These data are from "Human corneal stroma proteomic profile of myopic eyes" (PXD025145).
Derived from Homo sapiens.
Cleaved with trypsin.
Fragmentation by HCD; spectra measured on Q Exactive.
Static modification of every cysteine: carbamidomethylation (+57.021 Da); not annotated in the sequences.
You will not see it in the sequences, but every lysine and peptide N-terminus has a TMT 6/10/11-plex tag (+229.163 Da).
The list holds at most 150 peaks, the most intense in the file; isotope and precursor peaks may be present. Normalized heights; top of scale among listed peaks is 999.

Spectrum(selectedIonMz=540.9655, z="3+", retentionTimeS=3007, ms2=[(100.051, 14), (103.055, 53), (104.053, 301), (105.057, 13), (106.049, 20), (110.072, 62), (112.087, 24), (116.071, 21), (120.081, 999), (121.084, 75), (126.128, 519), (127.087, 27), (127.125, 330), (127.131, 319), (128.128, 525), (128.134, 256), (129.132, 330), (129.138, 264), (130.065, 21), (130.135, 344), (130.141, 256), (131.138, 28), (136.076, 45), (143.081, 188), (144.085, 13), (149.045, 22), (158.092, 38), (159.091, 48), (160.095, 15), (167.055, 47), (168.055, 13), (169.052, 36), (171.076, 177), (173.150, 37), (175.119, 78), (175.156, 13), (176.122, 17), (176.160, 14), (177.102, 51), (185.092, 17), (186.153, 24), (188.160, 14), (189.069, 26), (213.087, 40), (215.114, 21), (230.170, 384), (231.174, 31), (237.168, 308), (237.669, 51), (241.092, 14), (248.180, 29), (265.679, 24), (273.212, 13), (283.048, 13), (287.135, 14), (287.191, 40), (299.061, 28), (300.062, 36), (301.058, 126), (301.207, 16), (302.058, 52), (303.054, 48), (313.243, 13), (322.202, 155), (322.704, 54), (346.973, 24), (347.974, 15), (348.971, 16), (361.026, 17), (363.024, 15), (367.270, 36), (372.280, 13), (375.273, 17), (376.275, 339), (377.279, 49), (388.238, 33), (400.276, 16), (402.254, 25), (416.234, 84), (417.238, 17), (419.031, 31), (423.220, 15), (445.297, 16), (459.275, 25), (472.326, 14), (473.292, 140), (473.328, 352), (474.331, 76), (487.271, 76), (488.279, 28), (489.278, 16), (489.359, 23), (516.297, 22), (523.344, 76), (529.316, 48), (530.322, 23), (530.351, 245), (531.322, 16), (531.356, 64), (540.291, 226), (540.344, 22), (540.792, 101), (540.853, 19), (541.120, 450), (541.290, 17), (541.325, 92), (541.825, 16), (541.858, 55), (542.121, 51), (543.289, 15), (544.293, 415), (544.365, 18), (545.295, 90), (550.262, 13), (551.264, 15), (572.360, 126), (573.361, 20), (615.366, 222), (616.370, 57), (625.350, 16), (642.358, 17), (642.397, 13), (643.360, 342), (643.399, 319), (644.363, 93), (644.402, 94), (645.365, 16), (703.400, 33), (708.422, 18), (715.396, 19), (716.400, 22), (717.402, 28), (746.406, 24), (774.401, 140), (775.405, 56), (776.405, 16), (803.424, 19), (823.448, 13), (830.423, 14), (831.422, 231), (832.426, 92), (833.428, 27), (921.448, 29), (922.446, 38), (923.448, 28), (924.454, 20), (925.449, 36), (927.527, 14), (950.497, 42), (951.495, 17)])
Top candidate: GQ[Deamidated]AGVMGFP[Oxidation]GPK, probability 0.99
Mods: deamidation on Q2 and oxidation on P9
Elemental formula: C67[13C]8H119N15[15N]2O20S
Calculated monoisotopic mass: 1619.8747 Da
Precursor error: -0.0 ppm
Intensity explained: 74%
Cleavages seen: 11 of 11
Protein: Collagen alpha-1(I) chain (COL1A1, P02452)
Location: 575-586
Order not fixed by the main ion series: none
Marked peaks: immonium M 104.053, immonium M isotope 105.057, immonium F 120.081, immonium F isotope 121.084, tag reporter 126.128, tag reporter 127.125, tag reporter 127.131, tag reporter 128.128, tag reporter 128.134, tag reporter 129.132, tag reporter 129.138, tag reporter 130.135, tag reporter 130.141, tag reporter 131.138, int(P[Oxidation]G-CO) 143.081, int(P[Oxidation]G-CO) isotope 144.085, int(P[Oxidation]G) 171.076, int(MG) 189.069, cleaved tag 230.170, cleaved tag isotope 231.174, y2++ 237.168, y2++ isotope 237.669, y3++ 265.679, b1 287.191, y4++ 322.202, y4++ isotope 322.704, y1 376.275, y1 isotope 377.279, a2 388.238, b2 416.234, b2 isotope 417.238, a3 459.275, y2 473.328, y2 isotope 474.331, b3 487.271, b3 isotope 488.279, b3 2nd isotope 489.278, a4 516.297, y3 530.351, y3 isotope 531.356, b4 544.293, b4 isotope 545.295, a5 615.366, a5 isotope 616.370, b5-H2O 625.350, b5 643.360, y4 643.399, b5 isotope 644.363, y4 isotope 644.402, b5 2nd isotope 645.365, a6 746.406, b6 774.401, b6 isotope 775.405, b6 2nd isotope 776.405, a7 803.424, b7 831.422, b7 isotope 832.426, b7 2nd isotope 833.428